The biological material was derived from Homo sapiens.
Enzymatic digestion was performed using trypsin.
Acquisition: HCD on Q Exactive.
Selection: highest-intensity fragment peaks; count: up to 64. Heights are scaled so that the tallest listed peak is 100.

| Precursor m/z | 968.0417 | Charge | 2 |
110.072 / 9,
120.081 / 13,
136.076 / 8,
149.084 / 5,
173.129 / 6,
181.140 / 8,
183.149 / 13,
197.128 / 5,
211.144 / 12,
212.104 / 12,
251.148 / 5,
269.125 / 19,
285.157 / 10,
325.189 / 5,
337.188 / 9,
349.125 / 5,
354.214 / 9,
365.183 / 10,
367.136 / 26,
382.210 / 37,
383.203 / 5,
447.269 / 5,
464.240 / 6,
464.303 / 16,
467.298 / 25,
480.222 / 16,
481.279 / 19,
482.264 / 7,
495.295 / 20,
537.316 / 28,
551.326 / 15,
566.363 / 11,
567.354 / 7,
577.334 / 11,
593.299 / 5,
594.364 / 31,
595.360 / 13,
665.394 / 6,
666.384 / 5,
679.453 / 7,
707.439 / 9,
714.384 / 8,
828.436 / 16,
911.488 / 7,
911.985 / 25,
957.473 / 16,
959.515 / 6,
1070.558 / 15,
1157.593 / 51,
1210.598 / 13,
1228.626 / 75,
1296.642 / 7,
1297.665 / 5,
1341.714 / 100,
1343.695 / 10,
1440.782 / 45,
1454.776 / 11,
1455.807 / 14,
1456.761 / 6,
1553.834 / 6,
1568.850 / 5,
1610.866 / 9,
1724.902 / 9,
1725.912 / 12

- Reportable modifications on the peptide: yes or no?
  Yes, namely a heavy SILAC label on R18.

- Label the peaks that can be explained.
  {"136.08": "immonium Y", "181.14": "y1+", "183.15": "a2+", "197.13": "PV internal", "211.14": "b2+", "212.10": "PN internal", "251.15": "y2-NH3+", "269.13": "PNG internal", "285.16": "NGL internal", "325.19": "b3+", "354.21": "a4+", "365.18": "b4-NH3+", "382.21": "b4+", "447.27": "y4-NH3+", "467.30": "a5+", "481.28": "PNGLV internal", "495.30": "b5+", "551.33": "y5+", "566.36": "a6+", "577.33": "b6-NH3+", "594.36": "b6+", "679.45": "a7+", "707.44": "b7+", "714.38": "y6+", "828.44": "y7+", "911.49": "y17++", "957.47": "y8+", "959.52": "prec-NH3++", "1070.56": "y9+", "1157.59": "y10+", "1228.63": "y11+", "1341.71": "y12+", "1440.78": "y13+", "1454.78": "b14-NH3+", "1568.85": "b15+", "1610.87": "y15+"}

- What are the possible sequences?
    LPNGLVIASLENYSPVSR[Label:13C(6)] (99%)